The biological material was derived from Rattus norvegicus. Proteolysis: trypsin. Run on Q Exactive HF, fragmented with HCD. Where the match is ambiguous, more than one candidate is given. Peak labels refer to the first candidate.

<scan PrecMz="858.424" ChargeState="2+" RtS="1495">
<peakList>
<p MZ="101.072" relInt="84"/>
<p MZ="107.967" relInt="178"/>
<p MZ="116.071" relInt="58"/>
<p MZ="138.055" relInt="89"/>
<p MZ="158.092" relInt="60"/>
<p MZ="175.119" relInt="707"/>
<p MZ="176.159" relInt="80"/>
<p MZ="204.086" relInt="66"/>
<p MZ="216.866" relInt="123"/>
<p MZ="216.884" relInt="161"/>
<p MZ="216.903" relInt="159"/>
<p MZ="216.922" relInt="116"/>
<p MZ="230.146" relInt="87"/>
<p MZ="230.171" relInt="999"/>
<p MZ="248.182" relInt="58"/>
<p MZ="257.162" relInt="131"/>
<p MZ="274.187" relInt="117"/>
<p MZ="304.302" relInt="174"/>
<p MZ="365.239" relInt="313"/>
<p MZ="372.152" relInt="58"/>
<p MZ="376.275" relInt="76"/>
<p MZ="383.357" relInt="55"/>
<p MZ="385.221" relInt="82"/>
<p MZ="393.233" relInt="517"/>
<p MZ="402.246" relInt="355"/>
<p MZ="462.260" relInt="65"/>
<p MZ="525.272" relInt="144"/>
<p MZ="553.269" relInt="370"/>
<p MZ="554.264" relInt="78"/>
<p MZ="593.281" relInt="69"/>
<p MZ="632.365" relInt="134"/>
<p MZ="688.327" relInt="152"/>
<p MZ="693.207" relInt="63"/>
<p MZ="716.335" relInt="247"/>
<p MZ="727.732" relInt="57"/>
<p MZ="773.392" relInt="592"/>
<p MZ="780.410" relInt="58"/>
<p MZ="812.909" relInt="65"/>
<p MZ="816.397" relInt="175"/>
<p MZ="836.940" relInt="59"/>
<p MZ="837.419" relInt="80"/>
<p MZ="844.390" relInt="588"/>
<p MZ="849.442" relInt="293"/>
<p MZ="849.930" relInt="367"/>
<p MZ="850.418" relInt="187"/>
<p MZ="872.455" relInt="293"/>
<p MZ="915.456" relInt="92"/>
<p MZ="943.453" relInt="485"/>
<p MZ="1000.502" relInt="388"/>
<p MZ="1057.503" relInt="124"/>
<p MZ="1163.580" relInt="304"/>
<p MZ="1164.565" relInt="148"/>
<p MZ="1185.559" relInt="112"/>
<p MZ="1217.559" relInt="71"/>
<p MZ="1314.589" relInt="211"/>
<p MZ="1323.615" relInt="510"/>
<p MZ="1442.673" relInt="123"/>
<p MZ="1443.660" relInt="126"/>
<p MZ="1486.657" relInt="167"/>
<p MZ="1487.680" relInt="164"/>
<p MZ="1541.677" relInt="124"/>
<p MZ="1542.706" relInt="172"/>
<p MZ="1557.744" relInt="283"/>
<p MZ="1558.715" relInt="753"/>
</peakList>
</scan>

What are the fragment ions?
Imm-Q (101.072), y1-NH3 (158.092), y1 (175.119), cleaved tag (230.171), y2-NH3 (257.162), y2 (274.187), a1 (365.239), int GGQE (372.152), y3-NH3 (385.221), b1 (393.233), y3 (402.246), a2 (525.272), b2 (553.269), a3 (688.327), b3 (716.335), y7 (773.392), a4 (816.397), b4 (844.390), y8 (872.455), a5 (915.456), b5 (943.453), y9 (1000.502), b7 (1057.503), y10 (1163.580), b8 (1185.559), b9 (1314.589), y11 (1323.615), b10 (1442.673)

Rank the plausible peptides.
  (tmt)-YC(cam)YQVGGQEQVR (high, 99%)

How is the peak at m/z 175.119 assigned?
The peak at m/z 175.119 comes from y1, that is, the last residue (R), charge 1+.

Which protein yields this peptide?
protein-tyrosine-phosphatase (Ptprm, A0A0G2K8V0), residues 419 to 430.

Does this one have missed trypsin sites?
There are none.